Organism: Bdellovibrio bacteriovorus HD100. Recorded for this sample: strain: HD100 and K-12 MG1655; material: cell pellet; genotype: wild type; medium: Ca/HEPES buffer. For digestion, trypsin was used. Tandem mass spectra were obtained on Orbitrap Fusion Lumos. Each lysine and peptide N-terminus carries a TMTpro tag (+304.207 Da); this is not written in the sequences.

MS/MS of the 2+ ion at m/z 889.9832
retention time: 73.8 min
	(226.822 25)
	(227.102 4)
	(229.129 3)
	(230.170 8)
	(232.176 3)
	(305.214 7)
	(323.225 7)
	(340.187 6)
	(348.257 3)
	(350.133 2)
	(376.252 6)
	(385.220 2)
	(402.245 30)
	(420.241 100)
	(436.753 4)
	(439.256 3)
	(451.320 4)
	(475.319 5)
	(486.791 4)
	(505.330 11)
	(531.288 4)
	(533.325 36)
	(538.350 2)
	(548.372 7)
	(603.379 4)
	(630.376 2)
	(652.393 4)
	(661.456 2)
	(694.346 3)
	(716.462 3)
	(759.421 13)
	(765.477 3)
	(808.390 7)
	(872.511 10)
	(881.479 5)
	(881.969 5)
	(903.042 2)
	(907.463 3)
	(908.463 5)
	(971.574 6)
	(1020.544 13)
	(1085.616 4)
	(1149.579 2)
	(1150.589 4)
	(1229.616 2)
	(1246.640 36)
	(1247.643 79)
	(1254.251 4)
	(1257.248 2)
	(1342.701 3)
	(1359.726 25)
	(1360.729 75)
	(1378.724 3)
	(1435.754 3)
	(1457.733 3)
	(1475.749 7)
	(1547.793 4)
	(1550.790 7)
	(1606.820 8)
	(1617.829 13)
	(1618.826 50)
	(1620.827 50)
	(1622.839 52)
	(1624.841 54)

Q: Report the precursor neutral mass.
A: A neutral mass of 1777.952 Da follows from (m/z − 1.00728) × 2.

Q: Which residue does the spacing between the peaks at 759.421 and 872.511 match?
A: For a gap of 113.090, the match is leucine or isoleucine (L/I), with residue mass 113.084.

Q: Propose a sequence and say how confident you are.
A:
  DIPELVNYEGVAR [firm, 99%]

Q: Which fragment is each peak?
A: 402.245 -> y4 | 531.288 -> y5 | 694.346 -> y6 | 808.390 -> y7 | 907.463 -> y8 | 1020.544 -> y9 | 1149.579 -> y10 | 1246.640 -> y11 | 1359.726 -> y12 | 420.241 -> b1 | 533.325 -> b2 | 630.376 -> b3 | 759.421 -> b4 | 872.511 -> b5 | 971.574 -> b6 | 1085.616 -> b7 | 229.129 -> y2-17 | 385.220 -> y4-17 | 1229.616 -> y11-17 | 1342.701 -> y12-17 | 505.330 -> a2 | 340.187 -> internal IPE | 350.133 -> internal YEG | 439.256 -> internal PELV | 305.214 -> whole tag

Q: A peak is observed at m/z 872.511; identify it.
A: Identity of m/z 872.511: b5 - the first 5 residues (DIPEL), charge 1+.